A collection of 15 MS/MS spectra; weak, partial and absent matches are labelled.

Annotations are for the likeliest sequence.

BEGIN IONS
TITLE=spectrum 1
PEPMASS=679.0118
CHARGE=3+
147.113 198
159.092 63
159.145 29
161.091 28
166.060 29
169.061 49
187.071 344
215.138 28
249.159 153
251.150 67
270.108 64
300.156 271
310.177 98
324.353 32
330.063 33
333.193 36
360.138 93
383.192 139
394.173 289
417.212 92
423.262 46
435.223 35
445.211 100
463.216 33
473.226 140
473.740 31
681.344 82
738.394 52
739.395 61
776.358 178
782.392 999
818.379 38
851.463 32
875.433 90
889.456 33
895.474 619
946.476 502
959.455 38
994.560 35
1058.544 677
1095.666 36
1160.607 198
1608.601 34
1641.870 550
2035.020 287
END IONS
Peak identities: 147.113 y1; 889.456 y7; 946.476 y8; 473.740 y8 2+; 1160.607 y10; 1641.870 y15; 394.173 b3; 776.358 b7; 875.433 b8; 2035.020 parent; 270.108 int. PGD; 300.156 int. IGE; 383.192 int. PGDL
Interpretation: [+27.9949]-DIHPGDLVTIGEC[+57.0215]RPLSK
Confidence in the match: very low
Measured neutral mass: 2034.014 Da

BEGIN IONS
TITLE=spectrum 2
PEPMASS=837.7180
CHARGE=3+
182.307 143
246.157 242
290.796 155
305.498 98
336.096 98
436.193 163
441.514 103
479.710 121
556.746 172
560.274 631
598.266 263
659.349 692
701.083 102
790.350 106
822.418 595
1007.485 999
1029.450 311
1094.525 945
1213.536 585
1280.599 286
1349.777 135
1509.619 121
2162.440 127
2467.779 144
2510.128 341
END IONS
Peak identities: 246.157 y2; 560.274 y6; 659.349 y7; 822.418 y8; 1007.485 y10; 1094.525 y11; 1280.599 y12; 436.193 b7 2+; 479.710 b8 2+; 1029.450 b9; 556.746 b10-H2O 2+; 1213.536 b11-H2O
Interpretation: N[+0.9840]NYRNAHSATTWSGQYVGGAEAR
Confidence in the match: very low
Next best: NNYRN[+0.9840]AHSATTWSGQYVGGAEAR (very low); NN[+0.9840]YRNAHSATTWSGQYVGGAEAR (very low)
Measured neutral mass: 2510.132 Da

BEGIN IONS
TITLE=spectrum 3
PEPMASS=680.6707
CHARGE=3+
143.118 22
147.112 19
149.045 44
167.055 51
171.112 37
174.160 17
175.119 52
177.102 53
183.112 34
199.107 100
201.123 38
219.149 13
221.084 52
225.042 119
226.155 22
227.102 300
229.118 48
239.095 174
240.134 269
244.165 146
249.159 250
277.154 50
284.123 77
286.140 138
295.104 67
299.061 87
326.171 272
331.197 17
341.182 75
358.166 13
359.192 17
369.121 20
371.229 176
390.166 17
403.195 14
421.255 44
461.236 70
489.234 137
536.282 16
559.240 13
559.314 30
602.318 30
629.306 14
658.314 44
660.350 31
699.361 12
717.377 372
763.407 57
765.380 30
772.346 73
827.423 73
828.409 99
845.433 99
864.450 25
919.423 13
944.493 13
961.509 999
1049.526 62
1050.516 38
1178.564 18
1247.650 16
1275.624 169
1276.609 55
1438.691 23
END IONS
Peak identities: 147.112 y1; 244.165 y2; 359.192 y3; 559.314 y5; 660.350 y6; 717.377 y7; 845.433 y8; 1049.526 y10; 1178.564 y11; 1275.624 y12; 1438.691 y13; 277.154 b2; 602.318 b5; 765.380 b6; 226.155 y2-H2O; 341.182 y3-H2O; 699.361 y7-H2O; 827.423 y8-H2O; 828.409 y8-NH3; 629.306 y12-H2O 2+; 249.159 a2; 284.123 int. PEG; 326.171 int. PEV; 390.166 int. YPE; 489.234 int. PEVY
Interpretation: YLPEVYPEGFQGTSLS[+27.9949]PK
Confidence in the match: moderate
Next best: YLPEVYPEGFQGTS[+27.9949]LSPK (very low)
Measured neutral mass: 2038.990 Da

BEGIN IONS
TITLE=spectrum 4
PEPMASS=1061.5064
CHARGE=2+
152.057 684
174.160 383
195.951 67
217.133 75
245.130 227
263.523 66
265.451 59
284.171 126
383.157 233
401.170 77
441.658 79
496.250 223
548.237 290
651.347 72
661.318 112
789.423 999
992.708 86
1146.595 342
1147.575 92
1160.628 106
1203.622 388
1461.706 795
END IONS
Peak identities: 284.171 y2; 496.250 y4; 789.423 y7; 1146.595 y10; 1203.622 y11; 1461.706 y13; 401.170 b4; 548.237 b5; 661.318 b6; 383.157 b4-H2O; 217.133 int. PF-CO; 245.130 int. PF; 651.347 int. PPYPPV
Interpretation: [+27.9949]-TSSPFIEEGPPYPPVPDHK
Confidence in the match: very low
Next best: TS[+27.9949]SPFIEEGPPYPPVPDHK (very low); TSS[+27.9949]PFIEEGPPYPPVPDHK (very low); T[+27.9949]SSPFIEEGPPYPPVPDHK (very low)
Measured neutral mass: 2120.998 Da

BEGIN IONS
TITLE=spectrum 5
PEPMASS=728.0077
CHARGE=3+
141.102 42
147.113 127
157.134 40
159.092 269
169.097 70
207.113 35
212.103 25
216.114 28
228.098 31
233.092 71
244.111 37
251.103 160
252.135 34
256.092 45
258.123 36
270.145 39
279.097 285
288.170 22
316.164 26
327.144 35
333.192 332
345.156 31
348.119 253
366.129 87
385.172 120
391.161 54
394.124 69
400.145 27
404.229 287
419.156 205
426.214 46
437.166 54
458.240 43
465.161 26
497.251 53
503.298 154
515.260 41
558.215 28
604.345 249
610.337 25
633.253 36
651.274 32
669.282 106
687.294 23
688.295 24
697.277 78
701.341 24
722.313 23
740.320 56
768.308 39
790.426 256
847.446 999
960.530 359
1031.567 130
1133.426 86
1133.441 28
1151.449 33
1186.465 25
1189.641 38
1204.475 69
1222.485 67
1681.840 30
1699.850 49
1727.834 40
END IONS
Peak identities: nothing assigned
Interpretation: no peptide assigned
Measured neutral mass: 2181.001 Da

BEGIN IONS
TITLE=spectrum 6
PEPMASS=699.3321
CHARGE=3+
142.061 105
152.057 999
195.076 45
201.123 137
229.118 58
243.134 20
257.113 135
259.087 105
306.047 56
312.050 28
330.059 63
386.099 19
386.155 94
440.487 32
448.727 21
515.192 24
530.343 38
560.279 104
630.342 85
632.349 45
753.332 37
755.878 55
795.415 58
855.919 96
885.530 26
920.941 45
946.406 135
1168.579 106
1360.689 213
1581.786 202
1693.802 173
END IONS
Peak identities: 530.343 y5; 885.530 y8; 755.878 y13 2+; 1581.786 y14; 855.919 y15 2+; 257.113 b2; 386.155 b3; 515.192 b4; 1693.802 y15-NH3; 229.118 a2
Interpretation: [+27.9949]-DLEEANMNHENQLGGLRK
Confidence in the match: very low
Measured neutral mass: 2094.974 Da

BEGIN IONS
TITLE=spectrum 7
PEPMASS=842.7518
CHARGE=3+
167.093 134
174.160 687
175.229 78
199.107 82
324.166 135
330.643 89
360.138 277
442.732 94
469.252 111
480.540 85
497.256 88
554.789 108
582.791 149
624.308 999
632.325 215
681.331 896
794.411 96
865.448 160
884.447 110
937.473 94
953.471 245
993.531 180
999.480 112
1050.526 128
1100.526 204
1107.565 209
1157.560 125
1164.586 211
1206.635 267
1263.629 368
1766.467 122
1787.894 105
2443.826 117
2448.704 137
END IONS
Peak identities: nothing assigned
Interpretation: not identified
Measured neutral mass: 2525.234 Da

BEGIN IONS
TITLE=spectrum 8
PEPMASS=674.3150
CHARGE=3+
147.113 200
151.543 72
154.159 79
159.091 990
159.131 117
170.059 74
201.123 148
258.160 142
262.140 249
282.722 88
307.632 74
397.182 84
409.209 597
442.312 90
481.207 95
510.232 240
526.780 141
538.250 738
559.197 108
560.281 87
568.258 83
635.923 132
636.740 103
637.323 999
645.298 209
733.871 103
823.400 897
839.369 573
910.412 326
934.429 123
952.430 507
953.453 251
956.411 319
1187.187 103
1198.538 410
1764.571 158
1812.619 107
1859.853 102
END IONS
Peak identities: 147.113 y1; 262.140 y2; 409.209 y3; 538.250 y4; 637.323 y5; 823.400 y6; 952.430 y7; 953.453 y16 2+; 510.232 b5; 956.411 b9; 1198.538 b11; 934.429 y7-H2O; 201.123 a2; 159.091 immonium W
Interpretation: DLSHGYPS[+27.9949]AIEWVEFDK
Confidence in the match: moderate
Next best: DLS[+27.9949]HGYPSAIEWVEFDK (very low)
Measured neutral mass: 2019.923 Da

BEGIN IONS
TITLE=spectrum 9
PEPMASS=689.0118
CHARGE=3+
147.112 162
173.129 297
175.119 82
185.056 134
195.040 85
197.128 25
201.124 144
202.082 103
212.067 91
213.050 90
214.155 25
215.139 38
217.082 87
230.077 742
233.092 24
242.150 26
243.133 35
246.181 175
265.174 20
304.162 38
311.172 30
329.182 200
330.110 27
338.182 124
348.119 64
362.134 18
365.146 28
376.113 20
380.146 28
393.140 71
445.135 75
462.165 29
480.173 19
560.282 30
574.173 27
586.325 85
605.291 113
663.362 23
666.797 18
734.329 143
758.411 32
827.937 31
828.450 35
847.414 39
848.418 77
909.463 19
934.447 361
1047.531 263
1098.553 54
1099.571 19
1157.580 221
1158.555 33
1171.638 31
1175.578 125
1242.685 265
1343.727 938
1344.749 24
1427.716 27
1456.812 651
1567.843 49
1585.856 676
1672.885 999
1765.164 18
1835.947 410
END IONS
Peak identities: 147.112 y1; 246.181 y2; 758.411 y7; 1171.638 y11; 586.325 y11 2+; 1242.685 y12; 1343.727 y13; 1456.812 y14; 1585.856 y15; 1672.885 y16; 1835.947 y17; 230.077 b2; 393.140 b3; 480.173 b4; 663.362 y13-H2O 2+; 1567.843 y15-H2O; 827.937 y16-H2O 2+; 212.067 b2-H2O; 213.050 b2-NH3; 376.113 b3-NH3; 462.165 b4-H2O; 202.082 a2; 365.146 a3; 197.128 int. IT-H2O; 215.139 int. IT; 217.082 int. SE; 243.133 int. EI; 329.182 int. ASGL; 362.134 int. YSE-H2O; 380.146 int. YSE
Interpretation: NN[+0.9840]YSEITASGLRPTGQEVK
Confidence in the match: low
Next best: N[+0.9840]NYSEITASGLRPTGQEVK (very low)
Measured neutral mass: 2064.014 Da

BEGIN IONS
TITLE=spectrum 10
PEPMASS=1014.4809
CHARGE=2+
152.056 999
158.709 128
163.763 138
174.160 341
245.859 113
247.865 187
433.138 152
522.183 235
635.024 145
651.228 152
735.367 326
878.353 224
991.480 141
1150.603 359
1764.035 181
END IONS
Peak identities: 735.367 y6; 1150.603 y10; 522.183 b5; 651.228 b6; 878.353 b8; 433.138 b4-H2O
Interpretation: [+27.9949]-YGSDAENISTVKPEQYAK
Confidence in the match: very low
Measured neutral mass: 2026.947 Da

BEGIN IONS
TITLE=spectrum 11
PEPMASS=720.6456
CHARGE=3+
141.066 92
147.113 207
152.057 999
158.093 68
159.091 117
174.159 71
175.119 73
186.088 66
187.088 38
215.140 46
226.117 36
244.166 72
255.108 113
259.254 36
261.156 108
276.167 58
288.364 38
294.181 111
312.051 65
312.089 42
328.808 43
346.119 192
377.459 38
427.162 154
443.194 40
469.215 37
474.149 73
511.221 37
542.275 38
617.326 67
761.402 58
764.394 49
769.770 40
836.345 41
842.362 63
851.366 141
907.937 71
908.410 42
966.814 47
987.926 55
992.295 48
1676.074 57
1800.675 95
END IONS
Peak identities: 147.113 y1; 261.156 y2; 617.326 y6; 764.394 y7; 851.366 y16 2+; 987.926 y18 2+; 186.088 b2; 346.119 b3; 842.362 y16-H2O 2+; 158.093 a2
Interpretation: ANC[+57.0215]IDSTAEPEAVFAGEVNK + a calcium ion in place of two protons (+37.947 Da) (site open)
Confidence in the match: low
Measured neutral mass: 2158.915 Da

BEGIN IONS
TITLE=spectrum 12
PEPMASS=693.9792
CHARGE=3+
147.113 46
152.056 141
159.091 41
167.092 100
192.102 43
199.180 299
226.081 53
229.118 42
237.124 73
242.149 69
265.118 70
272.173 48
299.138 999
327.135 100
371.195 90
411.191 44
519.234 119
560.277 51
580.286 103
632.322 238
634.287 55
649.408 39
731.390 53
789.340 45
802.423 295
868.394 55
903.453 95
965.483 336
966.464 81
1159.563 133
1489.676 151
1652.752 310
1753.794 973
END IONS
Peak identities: 272.173 y2; 519.234 y4; 632.322 y5; 731.390 y6; 802.423 y7; 965.483 y8; 1159.563 y9; 580.286 y9 2+; 1489.676 y12; 1652.752 y13; 1753.794 y14; 327.135 b2; 868.394 y14-H2O 2+; 299.138 a2; 237.124 int. YT-CO; 265.118 int. YT
Interpretation: YYTYDNTH[+57.0215]YAVISC[+57.0215]PR
Confidence in the match: high
Molecular formula: C93H130N24O29S
Bond coverage: 10 of 15
Measured neutral mass: 2078.916 Da

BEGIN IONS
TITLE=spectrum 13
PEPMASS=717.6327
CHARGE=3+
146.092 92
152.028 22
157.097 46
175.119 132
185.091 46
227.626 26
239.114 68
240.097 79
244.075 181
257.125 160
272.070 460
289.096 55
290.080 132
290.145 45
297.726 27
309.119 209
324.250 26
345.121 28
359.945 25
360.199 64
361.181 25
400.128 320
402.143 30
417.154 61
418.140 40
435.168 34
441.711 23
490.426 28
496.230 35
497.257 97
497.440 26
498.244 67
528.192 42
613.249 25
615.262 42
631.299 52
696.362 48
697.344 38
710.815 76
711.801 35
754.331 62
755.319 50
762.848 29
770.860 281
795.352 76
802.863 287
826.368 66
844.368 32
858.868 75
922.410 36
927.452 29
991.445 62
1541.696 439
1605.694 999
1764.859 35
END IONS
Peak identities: 175.119 y1; 290.145 y2; 361.181 y3; 498.244 y4; 697.344 y6; 844.368 y7; 991.445 y8; 496.230 y8 2+; 631.299 y12 2+; 1605.694 y15; 290.080 b2; 418.140 b3; 1541.696 y15-CH4SO; 858.868 y16-NH3 2+; 922.410 y17-H2O 2+; 272.070 b2-H2O; 400.128 b3-H2O; 528.192 b4-H2O; 157.097 int. GV; 185.091 int. PS; 257.125 int. QQ; 289.096 int. C[+57.0215]Q; 345.121 int. PSC[+57.0215]; 402.143 int. PSC[+57.0215]G; 417.154 int. C[+57.0215]QQ
Interpretation: EC[+57.0215]QQPSC[+57.0215]GGGVFM[+15.9949]AQHAN[+0.9840]R
Confidence in the match: high
Molecular formula: C85H131N29O31S3
Bond coverage: 11 of 18
Measured neutral mass: 2149.876 Da

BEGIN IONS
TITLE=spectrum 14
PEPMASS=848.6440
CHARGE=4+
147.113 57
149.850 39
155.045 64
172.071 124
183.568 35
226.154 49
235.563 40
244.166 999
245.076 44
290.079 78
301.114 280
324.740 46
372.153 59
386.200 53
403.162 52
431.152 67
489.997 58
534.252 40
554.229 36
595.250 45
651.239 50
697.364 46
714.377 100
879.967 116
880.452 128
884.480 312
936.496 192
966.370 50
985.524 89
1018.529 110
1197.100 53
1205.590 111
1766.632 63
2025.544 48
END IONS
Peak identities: 147.113 y1; 244.166 y2; 714.377 y6; 884.480 y8; 985.524 y9; 879.967 y15 2+; 936.496 y16 2+; 172.071 b2; 301.114 b3; 595.250 b5; 226.154 y2-H2O; 155.045 b2-NH3; 431.152 b4-NH3; 966.370 b8-NH3; 245.076 int. DE; 290.079 int. C[+57.0215]E; 372.153 int. NEQ; 386.200 int. NLTG; 534.252 int. EYIQ
Interpretation: GNEFFC[+57.0215]EVDEEYIQDRFNLTGLNEQVPK via the M+1 peak
Confidence in the match: moderate
Next best: GNEFFC[+57.0215]EVDEEYIQDRFN[+0.9840]LTGLNEQVPK (very low)
Measured neutral mass: 3390.547 Da (M+1 peak)

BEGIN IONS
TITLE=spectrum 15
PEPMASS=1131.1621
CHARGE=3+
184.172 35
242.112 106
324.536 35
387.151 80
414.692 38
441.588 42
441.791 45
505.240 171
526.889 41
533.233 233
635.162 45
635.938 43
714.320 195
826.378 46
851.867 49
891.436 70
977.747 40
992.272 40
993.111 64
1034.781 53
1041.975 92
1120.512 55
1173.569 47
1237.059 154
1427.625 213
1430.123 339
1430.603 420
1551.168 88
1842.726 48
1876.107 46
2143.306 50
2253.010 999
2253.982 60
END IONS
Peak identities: 891.436 y9; 1120.512 y12; 1427.625 y15; 714.320 y15 2+; 851.867 y18 2+; 1041.975 y22 2+; 2253.010 y24; 1237.059 y26 2+; 1430.123 y30 2+; 533.233 b6; 2253.982 b24-H2O; 505.240 a6; 242.112 int. P[+15.9949]GA; 387.151 int. P[+15.9949]GTD
Interpretation: AGYP[+15.9949]GAP[+15.9949]GTDGYP[+15.9949]GPP[+15.9949]GLSGMP[+15.9949]GHGGDQGFQGAAGR
Confidence in the match: very low
Measured neutral mass: 3390.464 Da

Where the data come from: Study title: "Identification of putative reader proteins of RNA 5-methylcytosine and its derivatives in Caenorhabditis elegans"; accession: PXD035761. The sample was sourced from Caenorhabditis elegans. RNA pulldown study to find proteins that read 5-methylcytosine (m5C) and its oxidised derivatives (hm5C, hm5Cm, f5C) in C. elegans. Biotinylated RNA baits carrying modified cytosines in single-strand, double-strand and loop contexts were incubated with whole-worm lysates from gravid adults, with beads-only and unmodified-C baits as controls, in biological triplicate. For digestion, trypsin was used. The peptides were measured on Q Exactive. Note that fragments of known charge are reported as if singly charged.